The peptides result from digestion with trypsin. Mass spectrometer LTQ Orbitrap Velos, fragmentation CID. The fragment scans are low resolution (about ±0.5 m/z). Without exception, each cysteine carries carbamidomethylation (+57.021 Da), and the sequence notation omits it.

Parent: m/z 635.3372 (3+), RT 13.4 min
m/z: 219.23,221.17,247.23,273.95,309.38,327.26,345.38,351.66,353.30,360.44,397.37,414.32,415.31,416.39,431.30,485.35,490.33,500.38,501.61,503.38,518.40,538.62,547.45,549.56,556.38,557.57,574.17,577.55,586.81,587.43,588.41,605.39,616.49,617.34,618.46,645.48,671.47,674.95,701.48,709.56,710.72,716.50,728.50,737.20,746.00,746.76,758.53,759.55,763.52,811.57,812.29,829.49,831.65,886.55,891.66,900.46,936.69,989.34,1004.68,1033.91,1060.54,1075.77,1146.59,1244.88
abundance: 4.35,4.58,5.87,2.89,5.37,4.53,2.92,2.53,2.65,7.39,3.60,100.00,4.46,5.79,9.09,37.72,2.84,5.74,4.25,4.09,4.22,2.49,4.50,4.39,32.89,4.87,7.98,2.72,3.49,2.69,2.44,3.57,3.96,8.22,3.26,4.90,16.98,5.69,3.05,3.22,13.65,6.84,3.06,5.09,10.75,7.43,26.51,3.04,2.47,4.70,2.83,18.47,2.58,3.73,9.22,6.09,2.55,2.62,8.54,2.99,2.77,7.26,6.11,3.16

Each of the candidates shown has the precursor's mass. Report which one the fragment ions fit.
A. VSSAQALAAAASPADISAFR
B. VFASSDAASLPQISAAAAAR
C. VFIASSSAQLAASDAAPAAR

Chosen: C (VFIASSSAQLAASDAAPAAR). Matched ions (b and y): 5 for A, 4 for B and 18 for C.

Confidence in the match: 99%
Assignments: y4 414.32, y5 485.35, y6 556.38, y7 671.47, y8 758.53, y9 829.49, y10 900.46, b2 247.23, b3 360.44, b4 431.30, b5 518.40, b6 605.39, b8 763.52, b9 891.66, b10 1004.68, b11 1075.77, b12 1146.59, b13++ 617.34, b14++ 674.95, b15++ 710.72, b16++ 746.00, y9-H2O 811.57, b5-H2O 500.38, b6-H2O 587.43, a2 219.23, y6 13C 557.57, y8 13C 759.55